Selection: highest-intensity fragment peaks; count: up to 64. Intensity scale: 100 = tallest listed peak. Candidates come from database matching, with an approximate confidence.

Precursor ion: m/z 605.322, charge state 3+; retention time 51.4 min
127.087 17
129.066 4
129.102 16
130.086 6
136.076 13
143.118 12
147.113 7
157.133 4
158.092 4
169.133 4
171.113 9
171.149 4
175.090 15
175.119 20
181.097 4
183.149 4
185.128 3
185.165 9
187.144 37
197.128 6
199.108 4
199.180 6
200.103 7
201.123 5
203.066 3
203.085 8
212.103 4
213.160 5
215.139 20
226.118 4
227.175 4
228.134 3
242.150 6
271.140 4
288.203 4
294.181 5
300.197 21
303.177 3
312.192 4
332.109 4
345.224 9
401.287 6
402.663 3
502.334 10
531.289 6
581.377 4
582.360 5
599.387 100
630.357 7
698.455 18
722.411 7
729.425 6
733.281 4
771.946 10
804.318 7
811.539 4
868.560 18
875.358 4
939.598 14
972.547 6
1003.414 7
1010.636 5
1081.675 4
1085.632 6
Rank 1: AMSDEAQAAAGLVPTLLR
How sure: 0.99
Modifications: none
Chemical formula: C77H132N22O26S
Bonds covered: 12 of 17
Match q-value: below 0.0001
From protein: Cystathionine gamma-synthase (O-succinylhomoserin (Thiol)-lyase) (metB, B6EMM7)
Protein's organism: Aliivibrio salmonicida
Fragment assignments: y(1) = 175.119, y(2) = 288.203, y(3) = 401.287, y(4) = 502.334, y(5) = 599.387, y(5)^2 = 300.197, y(6) = 698.455, y(7) = 811.539, y(8) = 868.560, y(9) = 939.598, y(10) = 1010.636, y(11) = 1081.675, b(2) = 203.085, b(7) = 733.281, b(8) = 804.318, b(9) = 875.358, b(11) = 1003.414, y(1)-NH3 = 158.092, y(5)-H2O = 581.377, y(5)-NH3 = 582.360, a(2) = 175.090, AG internal = 129.066, GL-CO internal = 143.118, VP-CO internal = 169.133, GL internal = 171.113, PT-H2O internal = 181.097, LV-CO internal = 185.165, TL-CO internal = 187.144, VP internal = 197.128, PT internal = 199.108, LL-CO internal = 199.180, AQ internal = 200.103, SD internal = 203.066, LV internal = 213.160, TL internal = 215.139, LL internal = 227.175, AGL internal = 242.150, AQA internal = 271.140, PTL-H2O internal = 294.181, PTL internal = 312.192, SDE internal = 332.109

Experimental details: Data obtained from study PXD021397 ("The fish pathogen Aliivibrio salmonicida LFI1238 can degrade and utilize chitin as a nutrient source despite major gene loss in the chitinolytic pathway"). This one is from Aliivibrio salmonicida LFI1238. The sample: strain: LFI1238; medium: minimal medium with 1% beta-chitin as sole carbon source; time: mid-exponential phase. Proteolytic enzyme: trypsin. Setup: Q Exactive, HCD.